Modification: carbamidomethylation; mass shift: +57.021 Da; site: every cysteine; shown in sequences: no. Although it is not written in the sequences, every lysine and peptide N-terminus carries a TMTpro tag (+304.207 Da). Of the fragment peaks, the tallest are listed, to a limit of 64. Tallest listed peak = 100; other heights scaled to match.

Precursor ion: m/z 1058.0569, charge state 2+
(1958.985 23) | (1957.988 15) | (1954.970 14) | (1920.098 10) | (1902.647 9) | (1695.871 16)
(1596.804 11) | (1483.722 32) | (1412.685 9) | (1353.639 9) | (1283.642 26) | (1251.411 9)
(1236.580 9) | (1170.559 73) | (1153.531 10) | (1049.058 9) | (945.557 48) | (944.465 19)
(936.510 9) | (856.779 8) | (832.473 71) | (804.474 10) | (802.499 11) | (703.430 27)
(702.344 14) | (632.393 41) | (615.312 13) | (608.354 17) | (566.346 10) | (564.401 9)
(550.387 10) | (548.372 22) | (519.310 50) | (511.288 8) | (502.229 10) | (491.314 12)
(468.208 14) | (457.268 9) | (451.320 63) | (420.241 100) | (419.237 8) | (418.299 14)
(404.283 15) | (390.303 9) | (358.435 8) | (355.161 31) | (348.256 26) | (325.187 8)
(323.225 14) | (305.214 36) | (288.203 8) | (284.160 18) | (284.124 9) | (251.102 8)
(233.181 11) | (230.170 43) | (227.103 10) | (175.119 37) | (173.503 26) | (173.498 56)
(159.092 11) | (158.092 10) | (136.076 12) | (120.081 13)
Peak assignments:
  175.119 y1 +R
  944.465 y7
  1170.559 y9 +PE
  1283.642 y10 +I
  1412.685 y11 +E
  1483.722 y12 +A
  1596.804 y13 +L
  1695.871 y14 +V
  420.241 b1 +D
  519.310 b2 +V
  632.393 b3 +L
  703.430 b4 +A
  832.473 b5 +E
  945.557 b6 +I
  158.092 y1-NH3
  1153.531 y9-NH3
  491.314 a2
  804.474 a5
  1049.058 precursor-H2O²⁺
  227.103 internal PE
  251.102 internal SY
  355.161 internal PEQ
  502.229 internal PEQF
  615.312 internal PEQFL
  702.344 internal PEQFLS
  120.081 imm. F
  136.076 imm. Y
  305.214 whole tag
Possible identities:
1. DVLAEIPEQFLSYMR - near certain
Modifications: only the fixed ones | Theoretical neutral mass: 2114.1043 Da | Precursor mass error: -2.4 ppm | Cleavages seen: 8 of 14 | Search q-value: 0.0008 | Protein match: Copine-8 (Cpne8, B5DEX3) | Protein positions: 539-553 | Taxon: Rattus norvegicus

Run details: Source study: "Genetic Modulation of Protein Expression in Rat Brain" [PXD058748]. This sample is of Rattus norvegicus origin. The sample: material: whole brain. Digestion was done with trypsin. These are HCD spectra acquired on Orbitrap Fusion.